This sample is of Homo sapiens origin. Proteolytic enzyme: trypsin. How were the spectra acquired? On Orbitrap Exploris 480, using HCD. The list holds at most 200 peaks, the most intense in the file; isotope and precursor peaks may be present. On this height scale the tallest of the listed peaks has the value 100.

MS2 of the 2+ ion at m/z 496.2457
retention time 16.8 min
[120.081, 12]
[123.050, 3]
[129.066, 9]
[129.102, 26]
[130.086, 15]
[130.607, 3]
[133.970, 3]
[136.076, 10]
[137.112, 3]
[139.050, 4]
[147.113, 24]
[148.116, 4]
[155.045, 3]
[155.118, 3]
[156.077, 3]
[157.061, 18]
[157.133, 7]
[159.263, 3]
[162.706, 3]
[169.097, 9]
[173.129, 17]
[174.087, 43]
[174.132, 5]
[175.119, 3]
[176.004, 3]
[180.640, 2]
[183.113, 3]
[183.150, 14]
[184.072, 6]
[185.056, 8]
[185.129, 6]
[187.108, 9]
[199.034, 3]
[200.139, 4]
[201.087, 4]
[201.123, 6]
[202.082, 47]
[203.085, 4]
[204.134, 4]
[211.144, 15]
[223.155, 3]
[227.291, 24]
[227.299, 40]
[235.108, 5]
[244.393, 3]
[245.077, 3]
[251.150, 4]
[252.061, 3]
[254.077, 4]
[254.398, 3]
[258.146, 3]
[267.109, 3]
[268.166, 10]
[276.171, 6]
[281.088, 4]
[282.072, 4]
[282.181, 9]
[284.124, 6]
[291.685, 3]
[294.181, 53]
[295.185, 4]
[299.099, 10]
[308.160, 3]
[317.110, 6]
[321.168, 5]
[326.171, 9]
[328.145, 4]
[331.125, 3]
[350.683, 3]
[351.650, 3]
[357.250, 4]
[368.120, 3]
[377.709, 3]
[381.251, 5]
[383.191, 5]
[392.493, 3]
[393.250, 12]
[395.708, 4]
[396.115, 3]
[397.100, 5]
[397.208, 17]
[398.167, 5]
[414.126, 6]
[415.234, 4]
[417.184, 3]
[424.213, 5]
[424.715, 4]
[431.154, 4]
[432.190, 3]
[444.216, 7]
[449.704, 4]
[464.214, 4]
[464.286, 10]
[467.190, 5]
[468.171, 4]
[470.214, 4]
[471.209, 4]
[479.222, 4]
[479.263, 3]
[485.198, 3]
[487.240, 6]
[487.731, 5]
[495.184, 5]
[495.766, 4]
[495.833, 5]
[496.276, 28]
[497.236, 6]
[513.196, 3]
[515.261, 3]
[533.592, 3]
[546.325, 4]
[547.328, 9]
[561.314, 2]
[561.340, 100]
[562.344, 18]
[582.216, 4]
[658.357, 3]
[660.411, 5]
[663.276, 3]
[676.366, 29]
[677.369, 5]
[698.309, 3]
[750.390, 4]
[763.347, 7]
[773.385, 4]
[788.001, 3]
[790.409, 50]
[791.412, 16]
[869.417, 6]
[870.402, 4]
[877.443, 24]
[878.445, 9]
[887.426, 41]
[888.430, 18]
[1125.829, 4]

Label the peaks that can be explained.
imm(F) = 120.081, y1-H2O = 129.102, y1-NH3 = 130.086, y1 = 147.113, y1 iso1 = 148.116, internal PA = 169.097, a2 = 174.087, b2-H2O = 184.072, b2-NH3 = 185.056, b2 = 202.082, b2 iso1 = 203.085, internal PAV = 268.166, y2-H2O = 276.171, internal DPA = 284.124, y2 = 294.181, y2 iso1 = 295.185, b3-NH3 = 299.099, internal SND = 317.110, internal DPAV = 383.191, y3 = 393.250, y7^2+ = 395.708, internal NDPA = 398.167, b4-NH3 = 414.126, internal PAVF = 415.234, b4 = 431.154, y4 = 464.286, p-H2O^2+ = 487.240, p-NH3^2+ = 487.731, y5 = 561.340, y5 iso1 = 562.344, b6-NH3 = 582.216, y6-H2O = 658.357, y6 = 676.366, y6 iso1 = 677.369, b7 = 698.309, y7-NH3 = 773.385, y7 = 790.409, y7 iso1 = 791.412, y8 = 877.443, y8 iso1 = 878.445

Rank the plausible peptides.
NSNDPAVFK
Confidence in the match: high

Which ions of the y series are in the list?
y1, y2, y3, y4, y5, y6, y7 and y8.